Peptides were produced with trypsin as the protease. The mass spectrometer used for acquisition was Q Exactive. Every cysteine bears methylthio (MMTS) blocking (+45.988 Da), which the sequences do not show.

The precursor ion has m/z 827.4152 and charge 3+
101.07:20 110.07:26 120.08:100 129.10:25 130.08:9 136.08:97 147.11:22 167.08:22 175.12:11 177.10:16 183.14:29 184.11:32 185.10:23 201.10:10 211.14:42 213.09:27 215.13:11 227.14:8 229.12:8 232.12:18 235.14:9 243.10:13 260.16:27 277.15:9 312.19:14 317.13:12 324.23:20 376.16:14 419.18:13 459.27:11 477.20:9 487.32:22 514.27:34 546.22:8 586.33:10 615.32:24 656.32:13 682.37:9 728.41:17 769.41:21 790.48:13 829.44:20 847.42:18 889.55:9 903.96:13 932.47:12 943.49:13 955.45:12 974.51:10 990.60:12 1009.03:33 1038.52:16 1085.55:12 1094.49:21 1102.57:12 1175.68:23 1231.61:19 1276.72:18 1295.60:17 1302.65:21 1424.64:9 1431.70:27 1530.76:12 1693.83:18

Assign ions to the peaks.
[(147.11, "y1+ +K"), (974.51, "y8+"), (1102.57, "y9+ +Q"), (1231.61, "y10+ +E"), (1302.65, "y11+ +A"), (1431.70, "y12+ +E"), (1530.76, "y13+ +V"), (1693.83, "y14+ +Y"), (847.42, "y14++"), (903.96, "y15++ +I"), (1009.03, "y17++ +PL"), (317.13, "b3+ +QMG"), (829.44, "y7-NH3+"), (1085.55, "y9-NH3+"), (656.32, "b6-H2O+"), (769.41, "b7-H2O+"), (932.47, "b8-H2O+"), (324.23, "int PLI"), (120.08, "imm. F"), (136.08, "imm. Y")]

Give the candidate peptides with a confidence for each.
QMGFPLIYVEAEQQEDDKVLK (confidence 99%)
Looks chimeric with: DPYTGQTVALFQALK (2+), giving b4+ 477.20, y7+ 790.48, y8+ 889.55, y9+ 990.60, y11+ 1175.68, y12+ 1276.72